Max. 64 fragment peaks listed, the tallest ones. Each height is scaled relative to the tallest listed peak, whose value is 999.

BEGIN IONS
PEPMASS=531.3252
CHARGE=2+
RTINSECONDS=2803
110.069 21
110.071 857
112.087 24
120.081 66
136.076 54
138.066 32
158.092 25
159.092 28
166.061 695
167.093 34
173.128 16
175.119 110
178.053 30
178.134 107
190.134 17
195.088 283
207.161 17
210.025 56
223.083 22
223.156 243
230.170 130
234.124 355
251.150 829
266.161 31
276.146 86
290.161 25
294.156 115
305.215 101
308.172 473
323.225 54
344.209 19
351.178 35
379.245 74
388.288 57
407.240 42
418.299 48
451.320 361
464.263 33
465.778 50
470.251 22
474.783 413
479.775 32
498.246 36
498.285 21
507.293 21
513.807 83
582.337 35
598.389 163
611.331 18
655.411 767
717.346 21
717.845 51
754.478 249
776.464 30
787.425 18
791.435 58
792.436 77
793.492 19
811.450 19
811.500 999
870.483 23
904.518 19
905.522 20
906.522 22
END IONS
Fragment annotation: y1 +K[TMTpro] (451.320), y2 +F (598.389), y3 +G (655.411), y4 +V (754.478), y5 +G (811.500), y6++ +H (474.783), b2 +IH (251.150), b3 +G (308.172), b4 +V (407.240), b5 +G (464.263), b6 +F (611.331), b3-H2O (290.161), a2 (223.156), a4 (379.245), internal HG-CO (167.093), internal HG (195.088), internal HGV (294.156), internal HGVG (351.178), imm H (110.071), imm F (120.081), tag ion (305.215)
Rank 1: IHGVGFK[TMTpro]
Confidence in the match: 99%
Molecular formula: C44[13C]7H81N11[15N]2O11
Matched intensity: 70%
Backbone bonds with an ion: 6 of 6
Protein: Large ribosomal subunit protein eL31 (Rpl31, P62900)
Residues: 33-39
Taxon: Mus musculus
Residues the ladder does not order: none

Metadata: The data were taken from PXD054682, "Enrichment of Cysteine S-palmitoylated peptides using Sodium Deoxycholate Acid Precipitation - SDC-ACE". The study covers Acyrthosiphon pisum and Mus musculus. Experimental condition: material: tissue membrane protein fraction (pooled TMT mix of six tissues); tmt channels: kidney, heart, brain, liver, brown adipose tissue, white adipose tissue (2 replicates each), tissue mixture; extract: SDC-ACE enriched de-palmitoylated peptides; method: TMTpro labelling, high pH RP fractionation, Orbitrap Exploris 480, HCD; fraction: high pH fraction 05. Digestion enzyme: trypsin. Fragmented using HCD.